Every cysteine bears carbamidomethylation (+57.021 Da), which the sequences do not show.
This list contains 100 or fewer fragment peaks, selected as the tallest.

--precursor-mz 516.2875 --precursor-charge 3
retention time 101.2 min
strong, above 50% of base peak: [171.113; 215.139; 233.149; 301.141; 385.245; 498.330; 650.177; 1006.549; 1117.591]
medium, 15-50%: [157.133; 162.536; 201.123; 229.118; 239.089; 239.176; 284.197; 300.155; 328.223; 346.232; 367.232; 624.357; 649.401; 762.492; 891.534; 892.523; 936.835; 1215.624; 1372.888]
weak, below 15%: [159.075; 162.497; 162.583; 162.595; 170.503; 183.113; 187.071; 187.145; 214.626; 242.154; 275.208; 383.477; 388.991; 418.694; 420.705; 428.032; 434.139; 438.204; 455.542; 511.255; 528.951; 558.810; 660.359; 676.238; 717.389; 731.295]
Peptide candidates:
1. IDALQDEINFLKK: 99%
PTMs: none
Calculated monoisotopic mass: 1545.8403 Da
Intensity explained: 29%
Bond coverage: 8 of 12
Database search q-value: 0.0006
Residues whose order the peaks leave open: L4-Q5, N9-L11
Peak identities: 275.208 is y2, 649.401 is y5, 762.492 is y6, 891.534 is y7, 1006.549 is y8, 624.357 is y10(2+), 717.389 is y12(2+), 229.118 is b2, 300.155 is b3, 1117.591 is y9-NH3, 558.810 is y9-H2O(2+), 201.123 is a2

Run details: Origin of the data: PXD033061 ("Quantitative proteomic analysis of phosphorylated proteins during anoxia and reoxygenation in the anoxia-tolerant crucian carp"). The sample analysed here came from Carassius carassius. Sample conditions: material: brain; extract: phosphopeptides (TiO2 enrichment). Proteolytic enzyme: trypsin. Run on Q Exactive.